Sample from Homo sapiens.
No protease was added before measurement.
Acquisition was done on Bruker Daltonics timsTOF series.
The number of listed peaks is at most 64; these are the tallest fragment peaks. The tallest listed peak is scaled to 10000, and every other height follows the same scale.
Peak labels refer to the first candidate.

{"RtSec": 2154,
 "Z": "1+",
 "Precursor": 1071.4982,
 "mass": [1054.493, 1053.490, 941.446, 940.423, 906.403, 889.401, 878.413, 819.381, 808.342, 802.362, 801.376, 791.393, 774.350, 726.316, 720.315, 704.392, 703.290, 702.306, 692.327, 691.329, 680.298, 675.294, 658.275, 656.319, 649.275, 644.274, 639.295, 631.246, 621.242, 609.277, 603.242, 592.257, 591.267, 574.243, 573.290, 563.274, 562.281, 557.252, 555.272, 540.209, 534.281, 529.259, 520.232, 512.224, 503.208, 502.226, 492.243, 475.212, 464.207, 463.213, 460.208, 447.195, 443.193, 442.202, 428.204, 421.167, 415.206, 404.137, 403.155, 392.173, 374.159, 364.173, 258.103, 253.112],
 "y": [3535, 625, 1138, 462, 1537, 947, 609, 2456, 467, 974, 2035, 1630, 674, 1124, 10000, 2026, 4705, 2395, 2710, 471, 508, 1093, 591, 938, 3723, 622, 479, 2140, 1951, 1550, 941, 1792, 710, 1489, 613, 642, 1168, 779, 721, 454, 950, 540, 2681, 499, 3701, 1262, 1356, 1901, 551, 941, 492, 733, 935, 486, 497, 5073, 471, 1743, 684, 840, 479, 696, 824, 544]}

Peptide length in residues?
Length: 9 residues.

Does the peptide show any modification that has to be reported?
None to report.

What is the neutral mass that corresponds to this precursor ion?
1070.491 Da. Working: subtract the proton mass 1.00728 from the m/z, then multiply by 1.

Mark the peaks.
mz,ion
720.315,b6
421.167,b3
703.290,b6-NH3
649.275,b5
503.208,b4-NH3
520.232,b4
819.381,b7
702.306,b6-H2O
631.246,b5-H2O
801.376,b7-H2O
791.393,a7
906.403,b8
492.243,a4
502.226,b4-H2O
802.362,b7-NH3
889.401,b8-NH3
463.213,int. YVEA
392.173,int. EYV
258.103,b2
1053.490,prec-H2O
878.413,a8
253.112,y2

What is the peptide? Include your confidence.
QEYVEAVSF
Certainty: 99%

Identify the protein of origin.
Translin-associated protein X (TSNAX, Q99598), residues 125 to 133.

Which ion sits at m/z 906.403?
The peak at m/z 906.403 is b8: the first 8 residues (QEYVEAVS), charge 1+.

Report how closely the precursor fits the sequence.
The expected m/z is 1071.4993, making the error -1.0 ppm.